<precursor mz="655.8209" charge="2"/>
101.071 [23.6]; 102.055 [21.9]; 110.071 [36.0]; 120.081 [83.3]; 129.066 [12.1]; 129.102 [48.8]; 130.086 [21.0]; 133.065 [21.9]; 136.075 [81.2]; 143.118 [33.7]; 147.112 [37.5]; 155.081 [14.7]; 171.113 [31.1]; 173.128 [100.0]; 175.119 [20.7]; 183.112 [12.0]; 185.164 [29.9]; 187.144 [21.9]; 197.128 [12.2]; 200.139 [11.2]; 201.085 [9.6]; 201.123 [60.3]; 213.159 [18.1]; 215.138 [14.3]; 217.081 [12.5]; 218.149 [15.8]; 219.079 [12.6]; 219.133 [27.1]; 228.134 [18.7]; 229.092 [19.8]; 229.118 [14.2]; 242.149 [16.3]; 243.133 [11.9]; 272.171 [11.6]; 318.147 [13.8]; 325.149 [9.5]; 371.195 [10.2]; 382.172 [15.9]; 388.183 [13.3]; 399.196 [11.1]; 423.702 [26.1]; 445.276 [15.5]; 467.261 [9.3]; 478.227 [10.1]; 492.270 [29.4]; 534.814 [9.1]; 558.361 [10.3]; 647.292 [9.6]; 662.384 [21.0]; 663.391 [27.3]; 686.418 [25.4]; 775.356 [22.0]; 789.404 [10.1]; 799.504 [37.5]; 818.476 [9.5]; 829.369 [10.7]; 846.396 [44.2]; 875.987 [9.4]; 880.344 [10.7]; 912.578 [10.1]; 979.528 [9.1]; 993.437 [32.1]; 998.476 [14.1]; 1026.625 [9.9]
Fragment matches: 219.133 (y2); 171.113 (b2); 242.149 (b3); 371.195 (b4); 647.292 (b6); 775.356 (b7); 846.396 (b8); 993.437 (b9); 201.123 (y2-H2O); 829.369 (b8-NH3); 143.118 (a2); 318.147 (AM(ox)V internal); 101.071 (Q immonium); 102.055 (E immonium); 120.081 (F immonium)
Assignment: IGAEEFQAM(ox)VLS
Estimated probability: 0.99
Other contenders: none
Modifications: oxidation on M9
Monoisotopic mass: 1309.6224 Da
Share of listed intensity explained: 31%
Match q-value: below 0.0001
Protein: Parvalbumin (pvalb8, Q5U3P2)
Position in protein: 98-109
Species: Danio rerio
Order taken from the database: I1-G2, E5-F6, L11-S12

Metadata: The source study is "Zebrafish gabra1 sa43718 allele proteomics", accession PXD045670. The sample was obtained from Danio rerio. Sample conditions: material: whole brain homogenate. Protease used: trypsin. Instrument: Q Exactive.